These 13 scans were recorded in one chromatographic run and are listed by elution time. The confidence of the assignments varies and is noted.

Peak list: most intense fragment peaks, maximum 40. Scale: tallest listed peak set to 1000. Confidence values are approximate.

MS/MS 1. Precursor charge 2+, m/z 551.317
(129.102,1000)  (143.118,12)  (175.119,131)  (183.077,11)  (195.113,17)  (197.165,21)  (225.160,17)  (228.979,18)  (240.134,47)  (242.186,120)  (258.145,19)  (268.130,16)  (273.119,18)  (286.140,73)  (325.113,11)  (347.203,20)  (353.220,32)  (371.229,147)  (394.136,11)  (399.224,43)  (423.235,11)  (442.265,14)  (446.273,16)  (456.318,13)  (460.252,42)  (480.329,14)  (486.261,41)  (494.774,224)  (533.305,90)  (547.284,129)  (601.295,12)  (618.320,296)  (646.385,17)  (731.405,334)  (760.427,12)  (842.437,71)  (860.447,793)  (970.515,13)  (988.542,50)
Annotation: no assignments
Putative peptide: none found
Neutral mass: 1100.619 Da

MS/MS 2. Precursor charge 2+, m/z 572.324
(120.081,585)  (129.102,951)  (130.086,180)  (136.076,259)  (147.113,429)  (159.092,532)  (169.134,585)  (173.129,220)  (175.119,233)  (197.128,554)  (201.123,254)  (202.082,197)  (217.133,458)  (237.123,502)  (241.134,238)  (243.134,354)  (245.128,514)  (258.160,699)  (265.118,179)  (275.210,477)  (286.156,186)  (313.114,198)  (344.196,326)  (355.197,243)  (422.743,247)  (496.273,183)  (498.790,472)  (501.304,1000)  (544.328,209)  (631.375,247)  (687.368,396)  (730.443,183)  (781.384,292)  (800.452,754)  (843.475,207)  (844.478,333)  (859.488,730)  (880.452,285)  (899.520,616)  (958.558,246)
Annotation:
y1+: 147.113
y2+: 275.210
y4+: 501.304
y6+: 687.368
y7+: 800.452
y8+: 899.520
y9++: 498.790
b2+: 245.128
b3+: 344.196
y1-H2O+: 129.102
y1-NH3+: 130.086
a2+: 217.133
int PEK: 355.197
int PVIAD: 496.273
immonium F: 120.081
Putative peptide: FPVIADPEKK (0.99)
PTMs: none; Intensity explained: 48%; Cleavages seen: 7 of 9; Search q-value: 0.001; Neutral mass: 1142.633 Da

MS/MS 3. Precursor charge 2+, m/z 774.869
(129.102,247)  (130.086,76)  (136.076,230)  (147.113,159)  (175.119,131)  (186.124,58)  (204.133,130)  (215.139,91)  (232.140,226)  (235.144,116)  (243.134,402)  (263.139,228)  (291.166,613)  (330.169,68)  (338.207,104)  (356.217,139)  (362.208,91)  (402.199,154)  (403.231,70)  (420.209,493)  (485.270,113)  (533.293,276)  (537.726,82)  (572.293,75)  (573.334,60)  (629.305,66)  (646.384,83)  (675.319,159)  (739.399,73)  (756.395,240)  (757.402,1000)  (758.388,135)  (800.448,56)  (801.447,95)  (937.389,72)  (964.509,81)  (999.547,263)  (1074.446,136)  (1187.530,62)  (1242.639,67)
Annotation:
y1+: 147.113
y7+: 937.389
y8+: 1074.446
y8++: 537.726
y9+: 1187.530
b2+: 263.139
b3+: 362.208
y1-H2O+: 129.102
y1-NH3+: 130.086
a2+: 235.144
immonium Y: 136.076
Putative peptide: VYVIHEW[+15.9949]DDTQK (0.35) / other (0.65)
Neutral mass: 1547.723 Da

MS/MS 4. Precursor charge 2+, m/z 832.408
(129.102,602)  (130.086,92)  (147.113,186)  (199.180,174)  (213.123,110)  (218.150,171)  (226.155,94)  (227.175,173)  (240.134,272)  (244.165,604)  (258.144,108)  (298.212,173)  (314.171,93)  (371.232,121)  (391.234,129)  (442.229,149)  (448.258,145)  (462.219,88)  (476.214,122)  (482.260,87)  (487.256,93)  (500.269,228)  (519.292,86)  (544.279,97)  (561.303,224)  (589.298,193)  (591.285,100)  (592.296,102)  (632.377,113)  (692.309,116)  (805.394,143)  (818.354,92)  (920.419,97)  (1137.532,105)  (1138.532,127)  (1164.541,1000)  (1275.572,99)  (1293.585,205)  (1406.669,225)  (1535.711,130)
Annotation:
y1+: 147.113
y2+: 218.150
y4+: 462.219
y6+: 692.309
y7+: 805.394
y8+: 920.419
y10+: 1164.541
y11+: 1293.585
y12+: 1406.669
y13+: 1535.711
b2+: 258.144
b3+: 371.232
b4+: 500.269
y1-H2O+: 129.102
y1-NH3+: 130.086
y11-H2O+: 1275.572
b2-H2O+: 240.134
b4-H2O+: 482.260
int IEPF: 487.256
Putative peptide: KEIEPFDLSE[+14.0157]DEAK (0.80) / KEIEPFDLSED[+14.0157]EAK (0.05) / other (0.15)
The fragments leave the site open.
Neutral mass: 1662.801 Da

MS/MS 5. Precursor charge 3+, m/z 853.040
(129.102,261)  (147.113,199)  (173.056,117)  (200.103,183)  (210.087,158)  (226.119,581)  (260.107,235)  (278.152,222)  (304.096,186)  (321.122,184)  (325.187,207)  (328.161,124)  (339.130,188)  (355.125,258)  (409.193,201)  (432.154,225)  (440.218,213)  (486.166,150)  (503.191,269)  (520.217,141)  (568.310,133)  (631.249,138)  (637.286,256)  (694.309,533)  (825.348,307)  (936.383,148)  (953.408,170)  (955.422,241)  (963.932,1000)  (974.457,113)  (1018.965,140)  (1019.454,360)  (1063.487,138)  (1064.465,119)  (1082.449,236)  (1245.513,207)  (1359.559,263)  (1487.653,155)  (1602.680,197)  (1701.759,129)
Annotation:
y1+: 147.113
y2+: 278.152
y3+: 409.193
y5+: 637.286
y6+: 694.309
y7+: 825.348
y8+: 953.408
y9+: 1082.449
y10+: 1245.513
y11+: 1359.559
y12+: 1487.653
y13+: 1602.680
y14+: 1701.759
y16++: 963.932
y18++: 1063.487
b2+: 173.056
b3+: 304.096
b4+: 432.154
b5+: 503.191
b6+: 631.249
b9+: 955.422
y1-H2O+: 129.102
y8-NH3+: 936.383
y17-H2O++: 1018.965
y17-NH3++: 1019.454
b5-NH3+: 486.166
int QA: 200.103
int QP: 226.119
int MQ: 260.107
int PQV: 325.187
int QAQ: 328.161
int PQVDK: 568.310
Putative peptide: N[+0.9840]GMQAQPQVDKNYEQMGPMMMK (0.95)
PTMs: deamidation on N1; Intensity explained: 85%; Cleavages seen: 18 of 21; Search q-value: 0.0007; Neutral mass: 2556.098 Da

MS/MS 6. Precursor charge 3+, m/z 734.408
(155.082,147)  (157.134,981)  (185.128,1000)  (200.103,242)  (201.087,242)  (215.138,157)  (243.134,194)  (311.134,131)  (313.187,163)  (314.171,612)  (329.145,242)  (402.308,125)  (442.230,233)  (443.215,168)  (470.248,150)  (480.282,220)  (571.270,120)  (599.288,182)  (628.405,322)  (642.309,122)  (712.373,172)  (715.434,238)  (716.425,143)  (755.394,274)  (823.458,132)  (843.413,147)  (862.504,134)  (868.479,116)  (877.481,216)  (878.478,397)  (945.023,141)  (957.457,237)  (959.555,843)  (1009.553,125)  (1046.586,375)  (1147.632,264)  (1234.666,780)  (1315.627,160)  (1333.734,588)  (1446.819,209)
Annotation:
y3+: 402.308
y5+: 628.405
y6+: 715.434
y7+: 862.504
y8+: 959.555
y8++: 480.282
y9+: 1046.586
y10+: 1147.632
y11+: 1234.666
y12+: 1333.734
y13+: 1446.819
y15++: 823.458
b2+: 185.128
b3+: 314.171
b7+: 755.394
b8+: 868.479
a2+: 157.134
int AQ: 200.103
int AE: 201.087
int EL-CO: 215.138
int EL: 243.134
int EAQ-H2O: 311.134
int AQI: 313.187
int EAQ: 329.145
int LEAQ: 442.230
int AELE: 443.215
Putative peptide: IAELEAQIVSTSPFSPELK[+14.0157]K (0.80) / IAELEAQIVSTSPFSPELKK[+14.0157] (0.05) / other (0.15)
The fragments leave the site open.
Neutral mass: 2200.202 Da

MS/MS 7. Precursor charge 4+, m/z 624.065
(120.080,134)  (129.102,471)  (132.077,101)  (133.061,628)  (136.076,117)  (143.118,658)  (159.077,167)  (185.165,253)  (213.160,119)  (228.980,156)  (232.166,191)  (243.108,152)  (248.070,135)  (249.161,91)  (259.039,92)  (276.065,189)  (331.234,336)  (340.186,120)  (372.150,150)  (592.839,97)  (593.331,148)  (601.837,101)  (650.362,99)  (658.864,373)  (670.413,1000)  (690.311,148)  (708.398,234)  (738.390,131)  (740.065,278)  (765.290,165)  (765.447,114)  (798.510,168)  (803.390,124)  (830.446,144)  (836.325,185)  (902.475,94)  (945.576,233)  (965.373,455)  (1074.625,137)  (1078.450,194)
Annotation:
y2+: 232.166
y3+: 331.234
y6+: 670.413
y7+: 798.510
y8+: 945.576
y9+: 1074.625
y10++: 601.837
y11++: 658.864
y12++: 708.398
y19+++: 740.065
b2+: 276.065
b6+: 765.290
b7+: 836.325
b8+: 965.373
b9+: 1078.450
y10-H2O++: 592.839
y10-NH3++: 593.331
a2+: 248.070
int LV-CO: 185.165
int LV: 213.160
int NQ: 243.108
int PLE: 340.186
int NQE: 372.150
immonium F: 120.080
Putative peptide: DC[+57.0215]SEK[+14.0157]MAELVNQEFKPLEVK[+14.0157]A (0.65) / DC[+57.0215]SE[+14.0157]KMAELVNQEFKPLEVK[+14.0157]A (0.20) / other (0.15)
The fragments leave the site open.
Neutral mass: 2492.231 Da

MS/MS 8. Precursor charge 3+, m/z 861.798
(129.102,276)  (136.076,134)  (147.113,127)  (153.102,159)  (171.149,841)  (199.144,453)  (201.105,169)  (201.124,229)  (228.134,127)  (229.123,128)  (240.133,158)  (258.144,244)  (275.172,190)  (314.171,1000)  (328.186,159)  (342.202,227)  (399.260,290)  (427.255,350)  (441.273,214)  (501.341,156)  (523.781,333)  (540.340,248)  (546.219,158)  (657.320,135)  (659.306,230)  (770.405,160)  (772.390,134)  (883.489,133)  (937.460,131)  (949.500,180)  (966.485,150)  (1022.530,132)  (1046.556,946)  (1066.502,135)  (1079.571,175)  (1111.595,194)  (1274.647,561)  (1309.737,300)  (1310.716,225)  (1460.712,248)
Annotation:
y1+: 147.113
y2+: 275.172
y4+: 501.341
y8+: 949.500
y9+: 1046.556
y9++: 523.781
y11+: 1274.647
y13+: 1460.712
y18++: 1022.530
b2+: 199.144
b3+: 314.171
b4+: 427.255
b5+: 540.340
b12+: 1309.737
y1-H2O+: 129.102
y2-NH3+: 258.144
a2+: 171.149
a4+: 399.260
int IN: 228.134
int VDI: 328.186
int DIL: 342.202
int VDIL: 441.273
int PSTME: 546.219
int PSTMEL: 659.306
Putative peptide: VVDILINAE[+14.0157]K[+14.0157]GEPMPSTMELIQK (0.80) / other (0.20)
Neutral mass: 2582.372 Da

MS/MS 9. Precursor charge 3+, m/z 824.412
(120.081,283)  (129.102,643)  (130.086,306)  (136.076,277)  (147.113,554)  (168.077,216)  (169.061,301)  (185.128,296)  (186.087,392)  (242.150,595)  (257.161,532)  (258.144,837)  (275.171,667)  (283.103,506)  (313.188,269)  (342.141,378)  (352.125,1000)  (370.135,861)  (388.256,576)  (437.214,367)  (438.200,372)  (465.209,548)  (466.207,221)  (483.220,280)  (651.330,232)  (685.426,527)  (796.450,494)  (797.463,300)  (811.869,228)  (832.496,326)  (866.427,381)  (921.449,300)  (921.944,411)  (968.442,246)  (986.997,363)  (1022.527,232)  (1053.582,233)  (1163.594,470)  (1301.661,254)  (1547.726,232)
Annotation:
y1+: 147.113
b12+: 1301.661
b12++: 651.330
y1-H2O+: 129.102
y1-NH3+: 130.086
immonium Y: 136.076
Putative peptide: DLLSHTASTVLYMGKN[+0.9840]GMGLYAK (0.30) / IIDETQNVKLEEQLGGAENDQK (0.25) / other (0.45)
Neutral mass: 2470.214 Da

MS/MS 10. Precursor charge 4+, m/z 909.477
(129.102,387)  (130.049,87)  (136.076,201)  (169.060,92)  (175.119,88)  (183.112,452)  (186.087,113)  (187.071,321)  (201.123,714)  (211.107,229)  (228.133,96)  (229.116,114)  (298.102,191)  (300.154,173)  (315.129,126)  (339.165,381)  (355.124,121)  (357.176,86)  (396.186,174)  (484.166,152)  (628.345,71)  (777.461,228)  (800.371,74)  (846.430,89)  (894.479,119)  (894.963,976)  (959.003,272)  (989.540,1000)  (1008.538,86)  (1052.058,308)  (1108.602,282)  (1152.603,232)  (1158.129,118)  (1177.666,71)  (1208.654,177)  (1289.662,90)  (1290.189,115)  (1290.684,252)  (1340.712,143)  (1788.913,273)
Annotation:
y1+: 175.119
y7+: 777.461
y9+: 989.540
y10+: 1152.603
y11+: 1289.662
y15++: 846.430
y16+: 1788.913
y16++: 894.963
y17++: 959.003
y18++: 1008.538
y19++: 1052.058
y20++: 1108.602
y21++: 1158.129
y22++: 1208.654
int TV-H2O: 183.112
int Q[+0.9840]G: 187.071
int TV: 201.123
int IQ[+0.9840]G: 300.154
immonium Y: 136.076
Putative peptide: EIQ[+0.9840]GEGEILTFTVISVKPPSFAHYPDYVVGIAR as its M+1 isotope (0.75) / EIQGEGEILTFTVISVKPPSFAHYPDYVVGIAR as its M+2 isotope (0.10)
The extra dalton could be deamidation or an isotope peak.
Neutral mass: 3633.879 Da (M+1 peak)

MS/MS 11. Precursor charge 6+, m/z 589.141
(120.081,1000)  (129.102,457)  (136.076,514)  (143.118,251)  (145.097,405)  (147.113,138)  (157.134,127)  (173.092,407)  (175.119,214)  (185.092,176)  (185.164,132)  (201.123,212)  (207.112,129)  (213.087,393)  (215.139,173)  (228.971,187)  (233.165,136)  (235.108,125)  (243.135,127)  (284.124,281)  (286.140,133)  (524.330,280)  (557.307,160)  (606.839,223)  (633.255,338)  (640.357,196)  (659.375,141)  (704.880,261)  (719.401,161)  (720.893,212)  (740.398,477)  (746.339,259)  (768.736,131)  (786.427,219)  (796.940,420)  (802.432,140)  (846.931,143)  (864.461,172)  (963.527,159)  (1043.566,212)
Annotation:
y1+: 175.119
y4+: 524.330
y6+: 786.427
y9+: 1043.566
y14++: 846.931
y19+++: 768.736
b2+: 243.135
a2+: 215.139
int PDA: 284.124
int DAV: 286.140
immonium F: 120.081
Putative peptide: LEDMRVVPDAVFITHLHIDHFSGIFDHLVR as its M+1 isotope (0.60) / other (0.40)
Neutral mass: 3528.802 Da (M+1 peak)

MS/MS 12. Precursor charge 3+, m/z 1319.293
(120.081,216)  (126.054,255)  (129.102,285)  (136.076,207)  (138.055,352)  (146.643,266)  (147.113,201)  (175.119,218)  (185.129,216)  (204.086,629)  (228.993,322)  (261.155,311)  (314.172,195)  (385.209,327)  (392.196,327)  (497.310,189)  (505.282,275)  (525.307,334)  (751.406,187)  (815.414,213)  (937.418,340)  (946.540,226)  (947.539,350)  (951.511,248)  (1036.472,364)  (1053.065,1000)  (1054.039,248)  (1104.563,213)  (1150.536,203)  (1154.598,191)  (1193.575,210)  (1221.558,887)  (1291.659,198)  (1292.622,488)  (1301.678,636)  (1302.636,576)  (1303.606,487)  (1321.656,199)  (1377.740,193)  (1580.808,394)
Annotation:
y1+: 147.113
y2+: 261.155
y3+: 392.196
y4+: 505.282
b2+: 185.129
b3+: 314.172
b4+: 385.209
b10+: 1104.563
y1-H2O+: 129.102
immonium F: 120.081
immonium Y: 136.076
Putative peptide: ALEAIGYTERPAGNNAIFALMSYTGYNM[+15.9949]EDAVIMNK as its M+1 isotope (0.25) / ALEAIGYTERPAGNNAIFALM[+15.9949]SYTGYNMEDAVIMNK as its M+1 isotope (0.15) / ALEAIGYTERPAGNN[+0.9840]AIFALMSYTGYNM[+15.9949]EDAVIMNK (0.10) / ALEAIGYTERPAGN[+0.9840]NAIFALMSYTGYNM[+15.9949]EDAVIMNK (0.05) / other (0.45)
Neutral mass: 3954.857 Da (M+1 peak)

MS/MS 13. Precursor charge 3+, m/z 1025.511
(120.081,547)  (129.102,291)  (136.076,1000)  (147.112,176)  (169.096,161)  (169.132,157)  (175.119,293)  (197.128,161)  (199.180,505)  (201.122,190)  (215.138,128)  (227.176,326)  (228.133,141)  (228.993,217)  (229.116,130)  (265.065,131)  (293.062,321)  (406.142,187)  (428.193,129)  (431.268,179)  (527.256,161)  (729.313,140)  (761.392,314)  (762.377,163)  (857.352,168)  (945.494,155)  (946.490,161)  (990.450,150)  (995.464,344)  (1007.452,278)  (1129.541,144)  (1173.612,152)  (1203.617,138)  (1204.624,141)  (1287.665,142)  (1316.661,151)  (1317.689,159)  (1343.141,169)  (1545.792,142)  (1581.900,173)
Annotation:
y1+: 147.112
y3+: 431.268
y7+: 761.392
y9+: 945.494
y11+: 1173.612
y24++: 1343.141
b2+: 227.176
y1-H2O+: 129.102
a2+: 199.180
int LGG: 228.133
immonium F: 120.081
immonium Y: 136.076
y9+ M+1: 946.490
Putative peptide: LIYPAMQ[+0.9840]VSDIFYMDLDIALGGTDQRK (0.15) / LIYPAMQVSDIFYMDLDIALGGTDQ[+0.9840]RK (0.10) / other (0.75)
The fragments leave the site open.
Neutral mass: 3073.511 Da

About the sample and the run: Recorded for this sample: organism: Metallosphaera javensis; material: whole cells; treatment: none (host monoculture). The protein sample was treated with trypsin for digestion. Peptides were fragmented with HCD and the spectra were recorded on Orbitrap Exploris 480.